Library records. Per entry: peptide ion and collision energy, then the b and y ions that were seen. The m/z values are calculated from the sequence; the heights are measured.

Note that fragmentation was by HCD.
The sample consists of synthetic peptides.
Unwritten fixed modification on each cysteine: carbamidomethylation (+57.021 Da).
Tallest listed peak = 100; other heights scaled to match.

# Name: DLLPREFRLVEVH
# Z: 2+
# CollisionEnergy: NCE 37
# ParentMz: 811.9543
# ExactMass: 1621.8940
156.077 / 100.0 "y1", 229.118 / 44.6 "b2", 255.145 / 19.9 "y2", 342.202 / 6.0 "b3", 384.188 / 5.8 "y3", 483.256 / 3.0 "y4",
514.288 / 11.1 "b8++", 514.780 / 4.8 "y8++", 570.830 / 3.2 "b9++", 595.356 / 3.6 "b5", 596.340 / 2.9 "y5", 620.364 / 7.3 "b10++",
641.357 / 17.4 "y10++", 684.885 / 44.9 "b11++", 697.899 / 5.5 "y11++", 724.399 / 6.5 "b6", 734.420 / 10.1 "b12++", 754.441 / 75.3 "y12++",
899.510 / 7.8 "y7", 1027.568 / 1.4 "b8", 1028.552 / 7.4 "y8", 1281.706 / 1.6 "y10"

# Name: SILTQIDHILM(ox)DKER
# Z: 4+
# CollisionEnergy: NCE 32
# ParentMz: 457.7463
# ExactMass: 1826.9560
175.119 / 28.4 "y1", 201.123 / 72.9 "b2", 432.257 / 35.9 "y3", 505.593 / 12.8 "y12+++", 508.941 / 12.6 "b13+++", 529.277 / 31.4 "y8++",
543.287 / 9.4 "y13+++", 586.790 / 40.2 "y9++", 643.332 / 100.0 "y10++", 694.319 / 17.0 "y5", 698.861 / 40.7 "b12++", 707.361 / 37.0 "y11++",
757.885 / 63.1 "y12++", 807.403 / 42.6 "y6", 920.487 / 10.3 "y7"

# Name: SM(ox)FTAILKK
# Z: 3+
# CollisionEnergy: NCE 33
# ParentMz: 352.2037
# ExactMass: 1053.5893
147.113 / 75.7 "y1", 194.650 / 10.2 "y3++", 235.075 / 60.4 "b2", 251.192 / 4.2 "y4++", 275.208 / 100.0 "y2", 337.234 / 6.9 "y6++",
382.143 / 12.3 "b3", 388.292 / 87.3 "y3", 410.768 / 3.5 "y7++", 483.191 / 10.1 "b4", 501.376 / 30.7 "y4", 554.228 / 3.7 "b5",
572.413 / 41.6 "y5", 673.461 / 34.0 "y6"

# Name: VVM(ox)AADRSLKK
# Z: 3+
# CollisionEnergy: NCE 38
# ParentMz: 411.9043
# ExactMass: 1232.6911
147.113 / 100.0 "y1", 199.144 / 18.8 "b2", 275.208 / 19.8 "y2", 409.248 / 7.3 "y7++", 444.767 / 7.7 "y8++", 518.284 / 12.7 "y9++",
631.425 / 15.6 "y5", 746.452 / 12.8 "y6", 817.489 / 28.8 "y7", 888.526 / 41.0 "y8"

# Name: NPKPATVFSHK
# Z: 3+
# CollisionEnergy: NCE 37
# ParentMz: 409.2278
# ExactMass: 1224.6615
147.113 / 26.4 "y1", 212.103 / 12.7 "b2", 259.640 / 9.9 "y4++", 284.172 / 88.3 "y2", 340.198 / 20.1 "b3", 371.204 / 79.8 "y3",
437.251 / 2.8 "b4", 443.743 / 8.4 "y8++", 507.790 / 1.7 "y9++", 508.288 / 22.0 "b5", 518.272 / 100.0 "y4", 609.336 / 31.2 "b6",
617.341 / 25.0 "y5", 708.404 / 2.8 "b7", 718.388 / 13.2 "y6", 789.425 / 10.2 "y7", 886.478 / 25.3 "y8"